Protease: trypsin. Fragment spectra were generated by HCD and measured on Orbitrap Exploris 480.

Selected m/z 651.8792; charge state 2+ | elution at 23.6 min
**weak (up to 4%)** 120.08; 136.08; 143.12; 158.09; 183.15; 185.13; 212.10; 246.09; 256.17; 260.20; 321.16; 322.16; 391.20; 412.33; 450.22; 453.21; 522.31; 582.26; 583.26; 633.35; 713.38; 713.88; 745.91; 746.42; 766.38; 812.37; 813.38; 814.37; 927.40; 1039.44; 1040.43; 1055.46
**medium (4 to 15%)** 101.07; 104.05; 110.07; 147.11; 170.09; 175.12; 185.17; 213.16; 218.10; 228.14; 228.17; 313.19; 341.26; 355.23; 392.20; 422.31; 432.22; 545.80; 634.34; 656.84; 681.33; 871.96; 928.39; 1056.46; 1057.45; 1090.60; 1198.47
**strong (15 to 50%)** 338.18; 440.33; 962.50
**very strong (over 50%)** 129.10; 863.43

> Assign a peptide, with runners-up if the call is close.
#1 LVKVPDEIAYR (prob. 99%)

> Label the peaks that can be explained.
175.12  y1
338.18  y2
522.31  y4
766.38  y6
863.43  y7
432.22  y7^2
962.50  y8
1090.60  y9
545.80  y9^2
213.16  b2
341.26  b3
440.33  b4
158.09  y1-NH3
321.16  y2-NH3
422.31  b4-H2O
185.17  a2
412.33  a4
185.13  internal-IA
228.17  internal-VK
136.08  imm(Y)
Another precursor seems to contribute: NMQDMVEDYR/2 at m/z 650.77, with b2 246.09, y3 453.21, y4 582.26, y5 681.33, y8 1055.46